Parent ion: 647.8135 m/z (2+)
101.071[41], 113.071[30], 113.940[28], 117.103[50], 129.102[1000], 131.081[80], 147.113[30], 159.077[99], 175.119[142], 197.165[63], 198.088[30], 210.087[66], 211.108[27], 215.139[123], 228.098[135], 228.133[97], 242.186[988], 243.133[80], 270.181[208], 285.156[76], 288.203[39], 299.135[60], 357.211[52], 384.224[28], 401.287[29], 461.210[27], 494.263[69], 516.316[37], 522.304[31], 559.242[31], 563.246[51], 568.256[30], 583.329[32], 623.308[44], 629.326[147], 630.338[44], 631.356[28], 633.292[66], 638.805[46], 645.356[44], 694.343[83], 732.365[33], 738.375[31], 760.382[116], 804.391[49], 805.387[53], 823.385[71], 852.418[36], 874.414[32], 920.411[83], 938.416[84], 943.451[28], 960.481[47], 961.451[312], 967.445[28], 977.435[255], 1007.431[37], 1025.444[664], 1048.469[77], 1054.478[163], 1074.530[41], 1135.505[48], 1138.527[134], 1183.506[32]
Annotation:
y1 +K: 147.113
y6: 694.343
y7 +E: 823.385
y8 +D: 938.416
y9 +S: 1025.444
y10 +L: 1138.527
b2 +(cam)-VL: 270.181
b3 +S: 357.211
y8-CH4SO: 874.414
y9-CH4SO: 961.451
y9-H2O: 1007.431
y10-CH4SO: 1074.530
a1: 129.102
a2: 242.186
precursor-H2O++: 638.805
Candidates: {"(cam)-VLSDESEAM(ox)LK": "very likely, 85%"}
Formula: C53H91N13O22S
Calculated mass: 1293.6122 Da
Intensity explained: 55%
Backbone bonds with an ion: 6 of 10
Neutral mass: 1293.612 Da
Order not fixed by the main ion series: S6-L10

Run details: Peptides were generated by digestion with trypsin. Mass spectrometer: Q Exactive. Fragmentation method: HCD.